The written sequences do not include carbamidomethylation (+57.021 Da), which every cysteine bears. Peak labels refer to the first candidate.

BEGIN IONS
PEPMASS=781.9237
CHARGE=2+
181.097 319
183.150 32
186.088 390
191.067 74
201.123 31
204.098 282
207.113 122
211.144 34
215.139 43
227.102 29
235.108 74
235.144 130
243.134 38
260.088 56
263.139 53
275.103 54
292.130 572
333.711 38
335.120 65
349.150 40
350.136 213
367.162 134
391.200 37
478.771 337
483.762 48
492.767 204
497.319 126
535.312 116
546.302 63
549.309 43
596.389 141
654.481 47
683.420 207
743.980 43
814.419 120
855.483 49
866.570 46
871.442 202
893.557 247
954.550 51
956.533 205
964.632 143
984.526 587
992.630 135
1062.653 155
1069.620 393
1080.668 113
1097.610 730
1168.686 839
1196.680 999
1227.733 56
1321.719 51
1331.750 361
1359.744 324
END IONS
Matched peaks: {"y2-H2O": 186.09, "y2": 204.10, "a2": 215.14, "int VY-CO": 235.14, "b2": 243.13, "int VY": 263.14, "int YQ": 292.13, "y3-H2O": 349.15, "y3-NH3": 350.14, "y3": 367.16, "int VYQ": 391.20, "b9-H2O²⁺": 483.76, "b9²⁺": 492.77, "b4": 546.30, "b10²⁺": 549.31, "b7": 814.42, "b8": 871.44, "a9": 956.53, "b9": 984.53, "a10": 1069.62, "b10": 1097.61, "a11": 1168.69, "b11": 1196.68, "a12": 1331.75, "b12": 1359.74}
Proposed peptide: IEFRGPNGLLVYQG (0.99)
Molecular formula: C72H111N19O20
Calculated monoisotopic mass: 1561.8253 Da
Mass error: +4.8 ppm
Share of listed intensity explained: 70%
Bond coverage: 8 of 13
Order taken from the database: I1-E2, F3-R4, G5-N7, Q13-G14

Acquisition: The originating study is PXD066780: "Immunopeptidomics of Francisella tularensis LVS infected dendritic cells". Digestion protocol: none (no protease). For these measurements the instrument was Q Exactive.